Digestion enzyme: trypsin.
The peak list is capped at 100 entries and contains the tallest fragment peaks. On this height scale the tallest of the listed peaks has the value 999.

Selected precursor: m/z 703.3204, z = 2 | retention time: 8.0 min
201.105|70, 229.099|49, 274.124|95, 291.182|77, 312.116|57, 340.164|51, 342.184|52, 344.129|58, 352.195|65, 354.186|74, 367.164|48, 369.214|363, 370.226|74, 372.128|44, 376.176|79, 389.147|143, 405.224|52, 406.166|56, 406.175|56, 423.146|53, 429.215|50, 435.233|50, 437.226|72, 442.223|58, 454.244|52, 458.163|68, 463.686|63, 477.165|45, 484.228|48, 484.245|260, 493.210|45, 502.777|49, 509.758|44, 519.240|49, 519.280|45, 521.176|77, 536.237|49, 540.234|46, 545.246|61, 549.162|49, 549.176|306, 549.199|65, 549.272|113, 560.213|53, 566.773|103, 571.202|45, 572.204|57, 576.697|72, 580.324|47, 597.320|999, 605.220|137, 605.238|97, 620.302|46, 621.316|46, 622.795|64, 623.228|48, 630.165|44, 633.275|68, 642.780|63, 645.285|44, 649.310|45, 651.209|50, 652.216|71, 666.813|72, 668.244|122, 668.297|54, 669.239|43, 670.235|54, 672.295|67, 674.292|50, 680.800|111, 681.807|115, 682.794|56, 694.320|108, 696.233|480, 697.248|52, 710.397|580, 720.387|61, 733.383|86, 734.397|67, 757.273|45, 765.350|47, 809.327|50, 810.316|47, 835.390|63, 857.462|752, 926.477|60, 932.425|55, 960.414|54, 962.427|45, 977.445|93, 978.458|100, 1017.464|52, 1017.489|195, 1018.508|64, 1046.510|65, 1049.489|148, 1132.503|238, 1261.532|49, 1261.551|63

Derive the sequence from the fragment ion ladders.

With a charge of 2+, the precursor at m/z 703.3204 amounts to 1404.626 Da as a neutral molecule.

We read the y series from the C-terminus, starting from water plus a proton (19.018):
y(n) 484.228: +465.210 = an unread stretch
y(n) 597.320: +113.092 = L/I
y(n) 710.397: +113.077 = L/I
y(n) 857.462: +147.065 = F
y(n) 1017.489: +160.027 = C(+57.02)
y(n) 1132.503: +115.014 = D
y(n) 1261.551: +129.048 = E
Remainder from the last y ion to MH+: 144.08 = S with the terminal +57.02

Start at 1.007 (a proton) and follow the b series from the N-terminus:
b(n) 549.162: +548.155 = an unread stretch
b(n) 696.233: +147.071 = F
b(n) 809.327: +113.094 = L/I

Putting the steps together: (+57.02)-SEDC(+57.02)FLL[465.210]. This is not a full sequence. L stands for leucine or isoleucine, which have the same mass.

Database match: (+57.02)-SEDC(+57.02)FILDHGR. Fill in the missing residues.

- DHGR: calculated 465.208, observed 465.210
Calculated mass 1404.609 Da; observed 1404.626 Da.

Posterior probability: 0.85
Assigned peaks:
484.23,y4
549.16,b4
566.77,y9²⁺
597.32,y5
694.32,precursor-H2O²⁺
696.23,b5
710.40,y6
809.33,b6
857.46,y7
1017.49,y8
1132.50,y9
1261.55,y10